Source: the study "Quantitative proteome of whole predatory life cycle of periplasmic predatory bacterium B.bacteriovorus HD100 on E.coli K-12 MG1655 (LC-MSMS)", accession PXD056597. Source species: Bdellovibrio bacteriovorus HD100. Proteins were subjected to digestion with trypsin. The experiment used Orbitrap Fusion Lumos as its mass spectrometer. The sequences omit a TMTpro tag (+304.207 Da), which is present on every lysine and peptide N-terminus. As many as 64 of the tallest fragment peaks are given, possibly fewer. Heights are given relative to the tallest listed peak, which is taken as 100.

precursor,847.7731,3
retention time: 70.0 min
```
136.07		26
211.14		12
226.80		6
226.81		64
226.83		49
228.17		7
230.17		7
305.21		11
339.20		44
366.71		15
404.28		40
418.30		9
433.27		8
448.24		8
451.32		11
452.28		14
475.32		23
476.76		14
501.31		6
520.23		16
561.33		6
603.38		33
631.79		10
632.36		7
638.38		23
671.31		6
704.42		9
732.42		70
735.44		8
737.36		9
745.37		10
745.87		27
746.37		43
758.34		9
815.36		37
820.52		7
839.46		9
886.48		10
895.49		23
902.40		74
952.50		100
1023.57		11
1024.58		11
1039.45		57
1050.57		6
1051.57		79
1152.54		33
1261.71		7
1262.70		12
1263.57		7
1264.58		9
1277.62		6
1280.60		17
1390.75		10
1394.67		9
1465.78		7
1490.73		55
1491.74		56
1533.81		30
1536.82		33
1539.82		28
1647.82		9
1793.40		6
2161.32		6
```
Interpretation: VAQEYGVPLQLHSGSGFYER
Confidence in the match: 99%
Bonds covered: 14 of 19
Source protein: DNA 3'-5' helicase (Bd3139, Q6MIL6)
Position in protein: 481-500
Protein's organism: Bdellovibrio bacteriovorus
Measured neutral mass: 2540.297 Da
Peaks accounted for:
136.07	Y immonium
211.14	internal-PL
305.21	tag ion
339.20	internal-PLQ
404.28	b1
452.28	internal-PLQL
475.32	b2
520.23	y9^2
603.38	b3
631.79	y11-H2O^2
671.31	y5
704.42	a4
732.42	b4
737.36	y13-NH3^2
745.87	y13^2
746.37	y13^2 iso1
758.34	y6
815.36	y7
895.49	b5
902.40	y8
952.50	b6
1023.57	a7
1024.58	a7 iso1
1039.45	y9
1051.57	b7
1152.54	y10
1261.71	b9
1263.57	y11-NH3
1264.58	y11-NH3 iso1
1280.60	y11
1490.73	y13
1491.74	y13 iso1